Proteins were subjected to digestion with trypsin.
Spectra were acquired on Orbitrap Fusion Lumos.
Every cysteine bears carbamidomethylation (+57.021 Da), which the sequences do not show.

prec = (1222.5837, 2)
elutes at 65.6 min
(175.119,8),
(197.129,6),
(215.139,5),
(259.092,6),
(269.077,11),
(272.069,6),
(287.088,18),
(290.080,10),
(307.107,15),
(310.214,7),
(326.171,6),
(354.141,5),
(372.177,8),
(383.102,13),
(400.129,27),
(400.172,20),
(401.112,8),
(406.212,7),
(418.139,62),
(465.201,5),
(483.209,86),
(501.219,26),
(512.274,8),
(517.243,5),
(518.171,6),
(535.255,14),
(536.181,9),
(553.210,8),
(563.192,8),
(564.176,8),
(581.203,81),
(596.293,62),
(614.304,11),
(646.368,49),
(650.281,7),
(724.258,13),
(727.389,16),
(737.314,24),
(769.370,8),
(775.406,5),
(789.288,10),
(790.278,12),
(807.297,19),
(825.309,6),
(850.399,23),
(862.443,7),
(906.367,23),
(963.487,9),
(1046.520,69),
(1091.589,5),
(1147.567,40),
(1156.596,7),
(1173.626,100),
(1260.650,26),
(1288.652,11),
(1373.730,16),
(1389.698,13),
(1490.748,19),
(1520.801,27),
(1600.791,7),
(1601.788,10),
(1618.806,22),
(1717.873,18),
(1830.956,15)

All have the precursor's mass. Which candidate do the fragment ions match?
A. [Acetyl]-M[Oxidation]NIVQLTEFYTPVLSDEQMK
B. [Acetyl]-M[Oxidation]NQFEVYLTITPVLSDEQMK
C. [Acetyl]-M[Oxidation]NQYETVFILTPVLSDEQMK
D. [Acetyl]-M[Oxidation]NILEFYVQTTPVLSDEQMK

C
Count of matched b and y ions: 7 for A, 8 for B, 12 for C and 7 for D.

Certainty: good, 90%
Interpreted peaks: 310.214: internal PVL, 406.212: y3, 512.274: internal PVLSD, 517.243: y4-H2O, 535.255: y4, 650.281: y5, 724.258: b5, 737.314: y6, 807.297: b6-H2O, 825.309: b6, 850.399: y7, 906.367: b7-H2O, 1046.520: y9, 1147.567: y10, 1260.650: y11, 1373.730: y12, 1520.801: y13